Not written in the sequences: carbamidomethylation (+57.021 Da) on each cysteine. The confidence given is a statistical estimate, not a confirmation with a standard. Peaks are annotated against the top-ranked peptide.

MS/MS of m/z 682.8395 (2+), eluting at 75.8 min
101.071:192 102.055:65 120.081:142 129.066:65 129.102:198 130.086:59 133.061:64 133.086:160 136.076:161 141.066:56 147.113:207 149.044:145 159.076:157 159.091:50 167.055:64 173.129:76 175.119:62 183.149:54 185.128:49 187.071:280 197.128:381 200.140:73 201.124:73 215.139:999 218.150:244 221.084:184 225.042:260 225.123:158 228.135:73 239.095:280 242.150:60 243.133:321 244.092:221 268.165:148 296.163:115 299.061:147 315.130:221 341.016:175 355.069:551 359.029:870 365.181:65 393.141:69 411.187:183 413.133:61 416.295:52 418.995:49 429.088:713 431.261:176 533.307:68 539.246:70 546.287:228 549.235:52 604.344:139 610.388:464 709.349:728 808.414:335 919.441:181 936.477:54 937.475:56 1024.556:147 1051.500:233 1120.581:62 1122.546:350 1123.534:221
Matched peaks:
147.113	y1
218.150	y2
431.261	y4
546.287	y5
709.349	y6
808.414	y7
936.477	y8
1051.500	y9
1122.546	y10
243.133	b2
129.102	y1-H2O
130.086	y1-NH3
200.140	y2-H2O
201.124	y2-NH3
919.441	y8-NH3
225.123	b2-H2O
296.163	b3-H2O
411.187	b4-H2O
539.246	b5-H2O
102.055	a1
215.139	a2
315.130	internal ADQ
393.141	internal YDN
101.071	immonium Q
136.076	immonium Y
937.475	y8 13C
Hits:
- ELADQVYDNVAK, probability 99%
PTMs: none
Chemical formula: C59H93N15O22
Cleavages seen: 9 of 11
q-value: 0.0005
Order taken from the database: E1-L2, N9-V10

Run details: Protease: trypsin. Mass spectrometer: Q Exactive HF. Fragmentation method: HCD.